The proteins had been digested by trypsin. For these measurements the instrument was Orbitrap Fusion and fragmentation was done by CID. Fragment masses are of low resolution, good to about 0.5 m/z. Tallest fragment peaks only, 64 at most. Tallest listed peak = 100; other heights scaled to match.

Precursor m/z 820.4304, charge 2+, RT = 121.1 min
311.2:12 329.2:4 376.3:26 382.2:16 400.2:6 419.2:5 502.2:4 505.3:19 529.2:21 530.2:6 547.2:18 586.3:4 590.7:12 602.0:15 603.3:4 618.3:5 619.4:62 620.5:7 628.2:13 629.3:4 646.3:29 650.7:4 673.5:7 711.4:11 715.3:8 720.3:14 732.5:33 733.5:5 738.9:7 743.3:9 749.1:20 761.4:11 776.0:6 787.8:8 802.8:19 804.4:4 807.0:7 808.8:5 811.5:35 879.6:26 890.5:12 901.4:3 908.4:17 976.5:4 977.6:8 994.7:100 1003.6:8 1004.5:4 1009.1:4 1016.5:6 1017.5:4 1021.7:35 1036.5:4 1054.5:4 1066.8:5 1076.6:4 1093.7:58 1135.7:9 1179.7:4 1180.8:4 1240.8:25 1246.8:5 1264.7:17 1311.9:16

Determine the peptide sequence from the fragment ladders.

Charge 2+ and m/z 820.4304 put the neutral mass of the precursor at 1638.846 Da.

From a start of water plus a proton (19.018), the y ions read from the C-terminal end:
y1 376.3: +357.3 = K(+229.16)
y2 505.3: +129.0 = E
y3 619.4: +114.1 = N
y4 732.5: +113.1 = L/I
y5 879.6: +147.1 = F
y6 994.7: +115.1 = D
y7 1093.7: +99.0 = V
y8 1240.8: +147.1 = F
y9 1311.9: +71.1 = A
Remaining mass between the last y ion and MH+: 328.0 = a gap (residues unknown)

The b series goes from the N-terminus, and its starting value is a proton (1.007):
b? 329.2: +328.2 = a gap (residues unknown)
b? 400.2: +71.0 = A
b? 547.2: +147.0 = F
b? 646.3: +99.1 = V
b? 761.4: +115.1 = D
b? 908.4: +147.0 = F
b? 1021.7: +113.3 = L/I
b? 1135.7: +114.0 = N
b? 1264.7: +129.0 = E
Gap between the last b ion and the whole peptide (MH+, less water): 357.1 = K(+229.16)

These singly charged ions give only part of the sequence: <328.2>AFVDFLNEK[TMT6plex]. Any L could be I.

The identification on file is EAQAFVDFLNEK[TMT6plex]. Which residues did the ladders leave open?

EAQ accounts for the 328.2 gap (calc. 328.138).
Calculated mass 1638.846 Da; observed 1638.846 Da.

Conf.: very strong, 99%
Fragment ions: 311.2 b3-H2O | 329.2 b3 | 376.3 y1 | 382.2 b4-H2O | 400.2 b4 | 505.3 y2 | 529.2 b5-H2O | 547.2 b5 | 619.4 y3 | 620.5 y3 iso1 | 628.2 b6-H2O | 646.3 b6 | 715.3 y4-NH3 | 720.3 y10 2+ | 732.5 y4 | 733.5 y4 iso1 | 743.3 b7-H2O | 761.4 b7 | 811.5 prec-H2O 2+ | 879.6 y5 | 890.5 b8-H2O | 908.4 b8 | 976.5 y6-H2O | 977.6 y6-NH3 | 994.7 y6 | 1003.6 b9-H2O | 1021.7 b9 | 1076.6 y7-NH3 | 1093.7 y7 | 1135.7 b10 | 1240.8 y8 | 1246.8 b11-H2O | 1264.7 b11 | 1311.9 y9